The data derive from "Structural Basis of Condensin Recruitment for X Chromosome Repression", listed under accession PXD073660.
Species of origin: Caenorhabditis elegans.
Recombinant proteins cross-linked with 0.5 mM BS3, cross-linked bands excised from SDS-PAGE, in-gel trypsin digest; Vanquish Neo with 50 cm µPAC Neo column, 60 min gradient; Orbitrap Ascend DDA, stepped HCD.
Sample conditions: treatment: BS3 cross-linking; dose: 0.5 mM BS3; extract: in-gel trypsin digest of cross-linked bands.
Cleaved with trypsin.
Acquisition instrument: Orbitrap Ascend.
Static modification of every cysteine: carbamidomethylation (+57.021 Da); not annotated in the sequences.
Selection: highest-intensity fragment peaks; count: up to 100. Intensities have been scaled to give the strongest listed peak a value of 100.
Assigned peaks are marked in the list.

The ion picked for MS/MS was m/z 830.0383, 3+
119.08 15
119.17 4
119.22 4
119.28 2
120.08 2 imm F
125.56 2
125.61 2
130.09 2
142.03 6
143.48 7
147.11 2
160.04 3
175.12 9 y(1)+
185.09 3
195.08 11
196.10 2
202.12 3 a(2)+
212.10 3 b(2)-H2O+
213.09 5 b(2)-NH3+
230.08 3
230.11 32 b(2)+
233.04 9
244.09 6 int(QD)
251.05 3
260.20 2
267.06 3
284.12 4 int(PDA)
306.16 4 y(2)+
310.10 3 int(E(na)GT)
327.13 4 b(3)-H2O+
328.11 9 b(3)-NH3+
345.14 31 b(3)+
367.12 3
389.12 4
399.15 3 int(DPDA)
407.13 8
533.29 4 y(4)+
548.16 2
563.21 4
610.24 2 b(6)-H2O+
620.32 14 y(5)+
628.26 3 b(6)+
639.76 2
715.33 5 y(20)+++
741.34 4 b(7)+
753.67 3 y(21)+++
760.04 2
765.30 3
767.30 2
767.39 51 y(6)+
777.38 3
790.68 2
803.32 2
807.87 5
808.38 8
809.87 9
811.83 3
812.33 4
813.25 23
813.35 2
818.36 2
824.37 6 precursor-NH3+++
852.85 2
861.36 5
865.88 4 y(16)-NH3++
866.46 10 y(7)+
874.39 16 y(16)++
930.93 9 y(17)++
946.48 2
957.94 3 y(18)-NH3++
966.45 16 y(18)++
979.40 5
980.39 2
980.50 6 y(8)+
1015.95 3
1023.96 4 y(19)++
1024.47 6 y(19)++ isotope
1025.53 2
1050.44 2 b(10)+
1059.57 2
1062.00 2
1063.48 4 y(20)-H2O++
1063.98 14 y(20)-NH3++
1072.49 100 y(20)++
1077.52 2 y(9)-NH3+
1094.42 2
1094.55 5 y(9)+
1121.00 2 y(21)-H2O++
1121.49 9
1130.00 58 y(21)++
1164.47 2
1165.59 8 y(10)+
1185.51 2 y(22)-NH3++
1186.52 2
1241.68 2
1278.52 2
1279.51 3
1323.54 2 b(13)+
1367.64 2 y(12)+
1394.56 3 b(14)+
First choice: TQDPDAIEGTASDANNVFSNLMR and a sodium ion in place of a proton (+21.982 Da), position not fixed by the fragments
ID confidence: 0.90
Source protein: Condensin complex subunit dpy-26 (dpy-26, G5EGE9); Taxon: Caenorhabditis elegans; Observed mass: 2487.093 Da